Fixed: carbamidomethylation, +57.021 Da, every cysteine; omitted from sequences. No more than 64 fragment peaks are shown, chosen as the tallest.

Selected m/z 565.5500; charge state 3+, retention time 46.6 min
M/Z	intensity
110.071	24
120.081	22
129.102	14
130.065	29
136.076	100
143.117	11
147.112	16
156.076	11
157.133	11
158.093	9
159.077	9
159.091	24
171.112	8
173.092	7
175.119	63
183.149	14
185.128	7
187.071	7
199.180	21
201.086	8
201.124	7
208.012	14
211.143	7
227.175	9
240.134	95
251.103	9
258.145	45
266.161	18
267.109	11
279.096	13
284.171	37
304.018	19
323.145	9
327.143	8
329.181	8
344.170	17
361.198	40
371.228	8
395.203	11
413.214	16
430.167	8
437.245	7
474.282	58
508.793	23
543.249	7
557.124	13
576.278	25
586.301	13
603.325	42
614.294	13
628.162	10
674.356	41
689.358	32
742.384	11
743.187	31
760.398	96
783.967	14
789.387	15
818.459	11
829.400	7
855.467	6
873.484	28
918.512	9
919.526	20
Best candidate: EM(ox)NIADYDAELWR, carrying an iron(III) ion in place of three protons (+52.911 Da) at an undetermined site (confidence 90%)
Neutral mass: 1693.628 Da
Peak labels: [(175.12, "y1"), (361.20, "y2"), (474.28, "y3"), (603.33, "y4"), (674.36, "y5"), (789.39, "y6"), (557.12, "b4"), (628.16, "b5"), (743.19, "b6"), (158.09, "y1-NH3"), (344.17, "y2-NH3"), (586.30, "y4-NH3"), (136.08, "Imm-Y"), (159.09, "Imm-W")]

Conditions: Digestion was done with trypsin. Run on Q Exactive, fragmented with HCD.